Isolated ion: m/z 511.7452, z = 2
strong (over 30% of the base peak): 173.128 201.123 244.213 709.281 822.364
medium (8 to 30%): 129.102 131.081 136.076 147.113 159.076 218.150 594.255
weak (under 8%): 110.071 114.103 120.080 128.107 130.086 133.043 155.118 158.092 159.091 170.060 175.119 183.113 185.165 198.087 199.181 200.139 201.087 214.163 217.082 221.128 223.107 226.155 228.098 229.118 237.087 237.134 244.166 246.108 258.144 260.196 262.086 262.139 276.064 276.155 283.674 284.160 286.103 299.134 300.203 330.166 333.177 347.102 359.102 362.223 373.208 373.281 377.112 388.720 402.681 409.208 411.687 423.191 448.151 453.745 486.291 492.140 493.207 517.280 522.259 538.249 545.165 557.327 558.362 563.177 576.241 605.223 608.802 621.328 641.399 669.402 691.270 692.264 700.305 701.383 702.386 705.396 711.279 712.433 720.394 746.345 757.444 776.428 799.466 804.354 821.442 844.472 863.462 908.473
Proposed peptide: SLIDTC(cam)DAK, confident
PTMs: carbamidomethylation on C6
Monoisotopic mass: 1021.4750 Da
Precursor mass error: +0.8 ppm
Share of listed intensity explained: 60%
Bonds covered: 7 of 8
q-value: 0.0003
Precursor neutral mass: 1021.476 Da
Order not shown by the fragments: S1-L2
Explained peaks: 129.102 -> y1-H2O, 130.086 -> y1-NH3, 133.043 -> imm. C(cam), 147.113 -> y1, 173.128 -> a2, 183.113 -> b2-H2O, 200.139 -> y2-H2O, 201.123 -> b2, 217.082 -> int(DT), 218.150 -> y2, 229.118 -> int(ID), 262.086 -> int(TC(cam)), 276.064 -> int(C(cam)D), 330.166 -> int(IDT), 333.177 -> y3, 347.102 -> int(C(cam)DA), 359.102 -> int(DTC(cam)-H2O), 377.112 -> int(DTC(cam)), 402.681 -> y7-H2O++, 411.687 -> y7++, 448.151 -> int(TC(cam)DA), 492.140 -> int(DTC(cam)D), 493.207 -> y4, 576.241 -> y5-H2O, 594.255 -> y5, 691.270 -> y6-H2O, 709.281 -> y6, 804.354 -> y7-H2O, 822.364 -> y7

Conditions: The sample analysed here came from Entamoeba histolytica HM-1:IMSS. Sample conditions: strain: HM-1:IMSS; material: trophozoites; genotype: empty vector (pEhEx-HA mock); treatment: DSP crosslinking; medium: BIS medium; extract: anti-HA co-immunoprecipitation eluate. Protease: trypsin. Spectra from Orbitrap Fusion Lumos.